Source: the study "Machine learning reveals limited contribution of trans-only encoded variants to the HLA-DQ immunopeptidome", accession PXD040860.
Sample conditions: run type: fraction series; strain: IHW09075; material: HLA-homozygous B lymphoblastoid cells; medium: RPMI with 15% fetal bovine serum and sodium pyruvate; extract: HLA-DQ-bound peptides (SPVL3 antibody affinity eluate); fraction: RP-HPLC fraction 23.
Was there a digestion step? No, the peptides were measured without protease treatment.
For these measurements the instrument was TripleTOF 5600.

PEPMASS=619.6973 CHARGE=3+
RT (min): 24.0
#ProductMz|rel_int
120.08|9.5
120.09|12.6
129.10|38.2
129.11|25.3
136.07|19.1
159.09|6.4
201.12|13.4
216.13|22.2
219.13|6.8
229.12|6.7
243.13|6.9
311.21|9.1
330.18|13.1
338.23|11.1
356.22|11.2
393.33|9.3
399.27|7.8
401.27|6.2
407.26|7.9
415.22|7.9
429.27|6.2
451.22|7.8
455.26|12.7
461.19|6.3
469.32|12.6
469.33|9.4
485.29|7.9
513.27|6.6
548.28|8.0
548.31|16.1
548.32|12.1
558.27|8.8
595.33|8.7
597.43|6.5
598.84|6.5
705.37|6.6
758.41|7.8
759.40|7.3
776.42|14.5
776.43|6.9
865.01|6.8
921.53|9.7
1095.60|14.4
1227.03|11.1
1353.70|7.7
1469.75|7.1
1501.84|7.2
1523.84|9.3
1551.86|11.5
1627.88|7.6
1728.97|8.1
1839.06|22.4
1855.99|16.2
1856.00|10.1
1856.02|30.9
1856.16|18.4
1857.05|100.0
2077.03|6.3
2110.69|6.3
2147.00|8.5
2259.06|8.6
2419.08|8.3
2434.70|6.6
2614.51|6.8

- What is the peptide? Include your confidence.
  KNLLKLEELDISKNSL
Conf.: 99%

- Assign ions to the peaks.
  1857.05	prec
548.31	y(5)
776.42	y(7)
201.12	y(2)-H2O
469.32	b(4)
356.22	b(3)
338.23	b(3)-H2O
1728.97	y(15)
758.41	y(7)-H2O
759.40	y(7)-NH3
1501.84	y(13)
865.01	y(15)++
219.13	y(2)
598.84	b(10)++
597.43	b(5)

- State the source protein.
  Toll-like receptor 7 (TLR7, Q9NYK1), residues 647 to 662.

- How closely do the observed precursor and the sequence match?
  Since the calculated m/z is 619.6946, the error works out to +4.4 ppm.

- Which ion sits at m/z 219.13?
  The identity of the m/z 219.13 peak is y(2): the last 2 residues (SL), charge 1+.